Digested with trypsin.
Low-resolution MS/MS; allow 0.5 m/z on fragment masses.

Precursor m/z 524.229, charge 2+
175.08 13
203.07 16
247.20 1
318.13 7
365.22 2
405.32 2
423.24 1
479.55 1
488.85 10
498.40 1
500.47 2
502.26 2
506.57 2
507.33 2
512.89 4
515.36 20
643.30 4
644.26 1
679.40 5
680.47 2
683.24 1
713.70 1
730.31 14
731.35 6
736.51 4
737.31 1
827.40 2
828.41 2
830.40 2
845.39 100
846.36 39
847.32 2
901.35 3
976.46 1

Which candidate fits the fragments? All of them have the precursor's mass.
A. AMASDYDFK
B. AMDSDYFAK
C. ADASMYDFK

Option B.

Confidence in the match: confident
Annotated peaks: a2 175.08 | b2 203.07 | b3 318.13 | y3 365.22 | b4 405.32 | y8(2+) 488.85 | prec-H2O(2+) 515.36 | y5 643.30 | y5 13C 644.26 | b6 683.24 | y6 730.31 | y6 13C 731.35 | y7-H2O 827.40 | y7 845.39 | y7 13C 846.36 | b8 901.35